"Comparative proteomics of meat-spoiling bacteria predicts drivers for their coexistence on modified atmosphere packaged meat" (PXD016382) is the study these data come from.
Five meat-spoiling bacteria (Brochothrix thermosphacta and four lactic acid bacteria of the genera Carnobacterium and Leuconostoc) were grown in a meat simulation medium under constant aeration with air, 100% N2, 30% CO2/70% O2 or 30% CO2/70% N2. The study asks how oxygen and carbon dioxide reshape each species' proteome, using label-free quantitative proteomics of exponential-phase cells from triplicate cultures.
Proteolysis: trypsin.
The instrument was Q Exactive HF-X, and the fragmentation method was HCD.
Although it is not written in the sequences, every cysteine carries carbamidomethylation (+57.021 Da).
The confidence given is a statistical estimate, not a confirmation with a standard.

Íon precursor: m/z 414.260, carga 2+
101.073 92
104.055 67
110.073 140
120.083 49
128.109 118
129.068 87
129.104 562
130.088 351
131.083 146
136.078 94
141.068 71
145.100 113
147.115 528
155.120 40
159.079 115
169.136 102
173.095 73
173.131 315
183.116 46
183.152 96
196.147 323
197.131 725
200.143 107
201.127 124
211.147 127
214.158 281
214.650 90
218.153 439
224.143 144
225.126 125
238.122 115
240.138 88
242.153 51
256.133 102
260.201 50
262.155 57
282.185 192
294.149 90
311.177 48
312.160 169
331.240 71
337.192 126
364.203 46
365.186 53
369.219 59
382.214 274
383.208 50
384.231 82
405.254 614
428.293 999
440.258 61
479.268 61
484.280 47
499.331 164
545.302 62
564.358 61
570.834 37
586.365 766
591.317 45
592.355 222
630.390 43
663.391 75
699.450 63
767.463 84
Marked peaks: 147.115 = y1 +K | 218.153 = y2 +A | 331.240 = y3 +L | 428.293 = y4 +P | 214.650 = y4^2+ | 499.331 = y5 +A | 586.365 = y6 +S | 699.450 = y7 +L | 242.153 = b2 +QL | 129.104 = y1-18 | 130.088 = y1-17 | 200.143 = y2-18 | 201.127 = y2-17 | 224.143 = b2-18 | 225.126 = b2-17 | 311.177 = b3-18 | 312.160 = b3-17 | 382.214 = b4-18 | 479.268 = b5-18 | 592.355 = b6-18 | 663.391 = b7-18 | 101.073 = a1 | 214.158 = a2 | 405.254 = prec-18^2+ | 131.083 = internal SA-28 | 141.068 = internal SA-18 | 159.079 = internal SA | 183.152 = internal PL-28 | 211.147 = internal PL | 238.122 = internal SAP-18 | 256.133 = internal SAP | 282.185 = internal APL | 369.219 = internal LSAP
Best candidate: QLSAPLAK 0.99
Modified residues: none | Formula: C37H66N10O11 | Intensity explained: 69% | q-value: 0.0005 | Neutral mass: 826.505 Da